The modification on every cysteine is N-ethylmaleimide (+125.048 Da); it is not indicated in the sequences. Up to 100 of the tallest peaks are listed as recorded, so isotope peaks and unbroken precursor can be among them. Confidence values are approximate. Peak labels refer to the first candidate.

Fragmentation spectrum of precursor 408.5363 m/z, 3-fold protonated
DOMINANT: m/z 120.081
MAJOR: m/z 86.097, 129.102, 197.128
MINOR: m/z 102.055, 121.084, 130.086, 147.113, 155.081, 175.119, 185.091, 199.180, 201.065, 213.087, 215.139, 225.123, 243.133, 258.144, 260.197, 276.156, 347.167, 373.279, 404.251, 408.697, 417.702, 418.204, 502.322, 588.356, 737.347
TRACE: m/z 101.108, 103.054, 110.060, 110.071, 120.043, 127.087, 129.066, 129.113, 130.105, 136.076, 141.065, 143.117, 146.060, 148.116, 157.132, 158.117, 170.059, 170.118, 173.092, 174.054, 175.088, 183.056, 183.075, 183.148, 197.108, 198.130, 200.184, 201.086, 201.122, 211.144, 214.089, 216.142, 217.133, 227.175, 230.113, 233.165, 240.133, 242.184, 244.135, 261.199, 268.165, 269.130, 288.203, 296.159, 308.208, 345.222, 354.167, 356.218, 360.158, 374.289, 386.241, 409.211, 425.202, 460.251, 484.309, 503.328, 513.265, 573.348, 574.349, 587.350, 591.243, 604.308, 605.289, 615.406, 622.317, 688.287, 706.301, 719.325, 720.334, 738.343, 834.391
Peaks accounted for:
* 147.113 = y1+ +K
* 276.156 = y2+ +E
* 404.251 = y3+ +K
* 622.317 = y4+ +W[Dioxidation]
* 737.347 = y5+ +D
* 834.391 = y6+ +P
* 417.702 = y6++
* 243.133 = b2+ +EL
* 129.102 = y1-H2O+
* 130.086 = y1-NH3+
* 258.144 = y2-H2O+
* 386.241 = y3-H2O+
* 604.308 = y4-H2O+
* 605.289 = y4-NH3+
* 719.325 = y5-H2O+
* 225.123 = b2-H2O+
* 102.055 = a1+
* 215.139 = a2+
* 185.091 = internal PD-CO
* 213.087 = internal PD
* 360.158 = internal FPD
* 591.243 = internal DW[Dioxidation]KE
* 86.097 = immonium L/I
* 101.108 = immonium K
* 120.081 = immonium F
* 121.084 = immonium F isotope
* 130.105 = y1-H2O+ isotope
* 148.116 = y1+ isotope
* 214.089 = internal PD isotope
* 216.142 = a2+ isotope
* 244.135 = b2+ isotope
* 418.204 = y6++ isotope
* 720.334 = y5-H2O+ isotope
Suggested sequence: ELFPDW[Dioxidation]KEK (strong)
Modifications: dioxidation on W6
Elemental formula: C57H82N12O18
Intensity explained: 60%
Backbone bonds with an ion: 7 of 8
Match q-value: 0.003
Protein match: Electron transfer flavoprotein-ubiquinone oxidoreductase, mitochondrial (Etfdh, Q6UPE1)
Position in protein: 125-133
Taxon: Rattus norvegicus
Order taken from the database: E1-L2

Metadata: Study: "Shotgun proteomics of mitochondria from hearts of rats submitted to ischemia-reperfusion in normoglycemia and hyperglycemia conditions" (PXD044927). Material from Rattus norvegicus was analysed. Sample details: material: cardiac mitochondria; treatment: ex vivo ischemia-reperfusion; medium: hyperglycemic Krebs-Henseleit buffer. Digestion protease: trypsin. The mass spectrometer was Q Exactive HF.